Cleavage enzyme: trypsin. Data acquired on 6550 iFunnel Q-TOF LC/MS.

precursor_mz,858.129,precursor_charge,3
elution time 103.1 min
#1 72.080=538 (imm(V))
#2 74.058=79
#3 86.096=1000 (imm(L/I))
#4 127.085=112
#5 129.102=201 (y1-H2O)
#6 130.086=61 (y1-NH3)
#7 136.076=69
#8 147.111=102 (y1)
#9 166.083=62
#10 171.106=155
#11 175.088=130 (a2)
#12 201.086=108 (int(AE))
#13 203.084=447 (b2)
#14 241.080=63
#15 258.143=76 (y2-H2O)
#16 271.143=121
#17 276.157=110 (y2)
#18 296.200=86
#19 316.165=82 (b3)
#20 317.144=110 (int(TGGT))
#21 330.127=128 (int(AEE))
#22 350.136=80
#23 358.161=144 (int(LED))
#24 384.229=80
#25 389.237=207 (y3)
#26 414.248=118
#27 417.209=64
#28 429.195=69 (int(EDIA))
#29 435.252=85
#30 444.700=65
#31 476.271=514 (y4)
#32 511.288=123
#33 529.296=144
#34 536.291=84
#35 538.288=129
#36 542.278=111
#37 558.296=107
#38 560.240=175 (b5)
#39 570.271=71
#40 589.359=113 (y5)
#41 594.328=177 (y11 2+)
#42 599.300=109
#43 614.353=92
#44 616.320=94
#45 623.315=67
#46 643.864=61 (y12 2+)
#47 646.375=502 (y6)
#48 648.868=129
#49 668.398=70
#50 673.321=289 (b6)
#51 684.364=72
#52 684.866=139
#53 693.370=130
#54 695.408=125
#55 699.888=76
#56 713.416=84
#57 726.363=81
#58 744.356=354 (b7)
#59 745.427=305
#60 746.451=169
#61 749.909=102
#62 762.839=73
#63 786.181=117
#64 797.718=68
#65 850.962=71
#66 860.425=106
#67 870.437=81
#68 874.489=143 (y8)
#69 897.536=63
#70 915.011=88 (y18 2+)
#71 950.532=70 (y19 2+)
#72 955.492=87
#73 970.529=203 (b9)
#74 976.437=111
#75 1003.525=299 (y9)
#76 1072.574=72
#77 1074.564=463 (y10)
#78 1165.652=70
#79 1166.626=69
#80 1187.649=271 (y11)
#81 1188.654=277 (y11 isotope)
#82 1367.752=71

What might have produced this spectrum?
AMLEDIAILTGGTVIAEEVGLSLEK
Conf.: 0.99

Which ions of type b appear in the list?
b2, b3, b5, b6, b7 and b9.

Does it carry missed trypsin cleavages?
Count: 0.